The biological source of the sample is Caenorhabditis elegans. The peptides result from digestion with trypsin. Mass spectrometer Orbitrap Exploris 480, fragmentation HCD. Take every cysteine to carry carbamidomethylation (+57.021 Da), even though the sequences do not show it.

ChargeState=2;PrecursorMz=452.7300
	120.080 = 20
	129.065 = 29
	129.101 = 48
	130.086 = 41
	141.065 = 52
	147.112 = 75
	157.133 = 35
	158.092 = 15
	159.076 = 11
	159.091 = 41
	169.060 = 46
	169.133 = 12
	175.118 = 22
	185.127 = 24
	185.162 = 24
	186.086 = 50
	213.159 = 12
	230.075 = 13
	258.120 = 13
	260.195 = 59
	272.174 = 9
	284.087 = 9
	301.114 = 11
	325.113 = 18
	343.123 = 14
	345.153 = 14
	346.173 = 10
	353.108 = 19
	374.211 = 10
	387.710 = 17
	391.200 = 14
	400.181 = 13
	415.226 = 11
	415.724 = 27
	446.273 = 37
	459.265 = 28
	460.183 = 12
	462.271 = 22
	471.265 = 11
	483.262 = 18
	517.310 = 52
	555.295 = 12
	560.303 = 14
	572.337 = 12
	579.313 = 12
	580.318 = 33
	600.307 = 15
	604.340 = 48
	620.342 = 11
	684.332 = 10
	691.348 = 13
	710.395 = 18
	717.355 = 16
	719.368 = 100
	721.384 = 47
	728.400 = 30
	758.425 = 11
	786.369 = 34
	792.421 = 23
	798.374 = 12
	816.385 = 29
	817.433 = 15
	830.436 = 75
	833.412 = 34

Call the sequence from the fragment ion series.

Neutral precursor mass: 903.445 Da, from m/z 452.7300 at charge 2+.

Start at 19.018 (water plus a proton) and follow the y series from the C-terminus:
y1 147.112: +128.094 = K
y2 260.195: +113.083 = L/I
y3 446.273: +186.078 = W
y4 517.310: +71.037 = A
y5 604.340: +87.030 = S
y6 719.368: +115.028 = D
y7 833.412: +114.044 = N
Last y ion to whole peptide (MH+): 71.04 = A

b ladder from the N-terminus, baseline proton = 1.007:
b2 186.086: +185.079 = tentatively A + N, or G + Q, order unknown
b3 301.114: +115.028 = D

Spectrum assigned to ANDSAWLK (calc. 903.445 Da). The steps do not tell L from I, so the letters chosen there are not shown by the ladders.

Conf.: near certain, 99%
Interpreted peaks: y1-H2O (129.101), y1-NH3 (130.086), y1 (147.112), a2 (158.092), immonium W (159.091), b2-NH3 (169.060), b2 (186.086), y2 (260.195), b3-NH3 (284.087), b3 (301.114), int(SAW) (345.153), y3 (446.273), int(DSAW) (460.183), y4 (517.310), y5 (604.340), y6 (719.368), y7-NH3 (816.385), y7 (833.412)